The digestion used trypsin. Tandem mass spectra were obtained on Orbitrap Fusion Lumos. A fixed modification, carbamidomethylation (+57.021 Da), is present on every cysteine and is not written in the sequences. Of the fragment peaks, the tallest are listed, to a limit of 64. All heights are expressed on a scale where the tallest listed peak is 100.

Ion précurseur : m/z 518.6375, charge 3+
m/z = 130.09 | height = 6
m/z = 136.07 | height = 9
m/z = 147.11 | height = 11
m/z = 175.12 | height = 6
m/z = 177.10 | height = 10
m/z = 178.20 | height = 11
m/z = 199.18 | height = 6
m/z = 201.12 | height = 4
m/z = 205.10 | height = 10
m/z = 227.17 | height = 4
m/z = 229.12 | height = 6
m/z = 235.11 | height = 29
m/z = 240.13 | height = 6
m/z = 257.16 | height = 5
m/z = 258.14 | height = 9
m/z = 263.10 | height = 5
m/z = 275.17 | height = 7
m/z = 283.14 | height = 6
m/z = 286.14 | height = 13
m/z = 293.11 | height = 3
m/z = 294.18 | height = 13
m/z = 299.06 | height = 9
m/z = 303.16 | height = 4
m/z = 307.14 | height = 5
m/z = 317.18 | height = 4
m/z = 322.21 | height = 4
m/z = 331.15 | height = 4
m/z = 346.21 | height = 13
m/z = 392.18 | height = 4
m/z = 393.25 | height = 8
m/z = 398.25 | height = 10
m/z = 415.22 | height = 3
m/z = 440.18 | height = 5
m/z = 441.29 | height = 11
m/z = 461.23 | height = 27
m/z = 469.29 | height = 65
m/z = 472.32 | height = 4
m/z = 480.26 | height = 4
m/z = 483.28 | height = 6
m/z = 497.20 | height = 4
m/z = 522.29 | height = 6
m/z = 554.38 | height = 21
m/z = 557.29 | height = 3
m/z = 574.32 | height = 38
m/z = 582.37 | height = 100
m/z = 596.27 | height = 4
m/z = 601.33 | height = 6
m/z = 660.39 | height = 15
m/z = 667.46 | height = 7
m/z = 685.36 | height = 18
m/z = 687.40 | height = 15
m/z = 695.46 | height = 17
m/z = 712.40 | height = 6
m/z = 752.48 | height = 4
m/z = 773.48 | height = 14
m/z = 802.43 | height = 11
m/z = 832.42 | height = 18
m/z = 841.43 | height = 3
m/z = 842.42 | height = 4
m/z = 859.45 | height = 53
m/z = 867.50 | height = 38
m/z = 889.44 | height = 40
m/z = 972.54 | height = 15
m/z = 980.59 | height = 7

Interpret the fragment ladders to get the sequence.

Neutral precursor mass: 1552.891 Da, from m/z 518.6375 at charge 3+.

y ladder, read from the C-terminal end, beginning with water plus a proton (19.018):
y1 147.11: +128.09 = K
y2 275.17: +128.06 = Q
y3 346.21: +71.04 = A
y4 461.23: +115.02 = D
y5 574.32: +113.09 = L/I
y6 687.40: +113.08 = L/I
y7 802.43: +115.03 = D
y8 859.45: +57.02 = G
y9 972.54: +113.09 = L/I
MH+ - last y ion: 581.36 = an unassigned stretch

b ions: N-terminus first, starting mass one proton (1.007):
b? 398.25: +397.24 = an unassigned stretch
b? 469.29: +71.04 = A
b? 582.37: +113.08 = L/I
b? 695.46: +113.09 = L/I
b? 752.48: +57.02 = G
b? 867.50: +115.02 = D
b? 980.59: +113.09 = L/I

So far the sequence reads (397.24 Da)ALLGDLLDAQK, with masses in place of the unread parts. L stands for leucine or isoleucine, which have the same mass.

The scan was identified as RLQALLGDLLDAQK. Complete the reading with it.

The gap of 397.24 is RLQ, calculated 397.244.
Calculated mass 1552.894 Da; observed 1552.891 Da.

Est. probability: 99%
Ion assignments: y1-17 (130.09), y1 (147.11), internal LL-28 (199.18), internal DL-28 (201.12), internal LL (227.17), internal DL (229.12), y2-18 (257.16), y2-17 (258.14), y2 (275.17), internal LGD (286.14), y3 (346.21), b3 (398.25), a4 (441.29), y4 (461.23), b4 (469.29), a5 (554.38), y5-17 (557.29), y5 (574.32), b5 (582.37), a6 (667.46), y6 (687.40), b6 (695.46), b7 (752.48), y7 (802.43), y8-18 (841.43), y8-17 (842.42), y8 (859.45), b8 (867.50), y9 (972.54), b9 (980.59)
Probably mixed in: FGFYEVFK/2 at m/z 518.76, with b2 (205.10), y2 (294.18), y3 (393.25), y4 (522.29), y5 (685.36), y6 (832.42), y7 (889.44)